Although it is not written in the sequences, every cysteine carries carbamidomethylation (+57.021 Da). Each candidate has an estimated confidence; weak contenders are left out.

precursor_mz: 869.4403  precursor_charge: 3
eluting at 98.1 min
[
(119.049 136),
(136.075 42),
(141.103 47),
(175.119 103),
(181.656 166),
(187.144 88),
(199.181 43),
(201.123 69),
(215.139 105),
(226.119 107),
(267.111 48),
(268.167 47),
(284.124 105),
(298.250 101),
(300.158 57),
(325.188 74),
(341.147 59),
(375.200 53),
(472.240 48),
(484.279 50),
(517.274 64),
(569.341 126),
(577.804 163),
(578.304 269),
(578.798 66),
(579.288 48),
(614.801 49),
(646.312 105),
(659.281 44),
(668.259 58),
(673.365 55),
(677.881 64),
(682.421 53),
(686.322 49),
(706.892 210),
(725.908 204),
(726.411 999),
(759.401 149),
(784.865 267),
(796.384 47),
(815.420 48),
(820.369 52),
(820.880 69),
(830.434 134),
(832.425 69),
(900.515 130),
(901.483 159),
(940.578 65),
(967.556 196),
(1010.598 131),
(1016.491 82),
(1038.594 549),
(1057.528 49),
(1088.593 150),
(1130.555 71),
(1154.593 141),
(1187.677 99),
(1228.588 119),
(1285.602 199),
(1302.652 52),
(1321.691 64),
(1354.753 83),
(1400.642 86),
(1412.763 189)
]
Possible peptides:
1) RIDAILADVAPADGPDDAALEAAAER: very high
Molecular formula: C110H180N32O41; Error: +0.3 ppm; Bond coverage: 15 of 25; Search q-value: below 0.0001; Protein's organism: Mycobacterium tuberculosis
Matched peaks:
1038.594 → b10
784.865 → y16^2
1285.602 → y13
967.556 → b9
901.483 → y9
759.401 → y7
830.434 → y8
1010.598 → a10
569.341 → b5
1228.588 → y12
646.312 → y6
284.124 → internal-PAD
175.119 → y1
1400.642 → y14
1016.491 → y10
517.274 → y5
1321.691 → b13
341.147 → internal-PADG
300.158 → internal-IDA
682.421 → b6
375.200 → y3
820.369 → y17^2
484.279 → b9^2
614.801 → y12^2
268.167 → internal-VAP

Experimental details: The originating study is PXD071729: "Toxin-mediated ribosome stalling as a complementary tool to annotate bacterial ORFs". Sample from Mycobacterium tuberculosis H37Rv. Enzymatic digestion was performed using trypsin. Source instrument: Orbitrap Eclipse.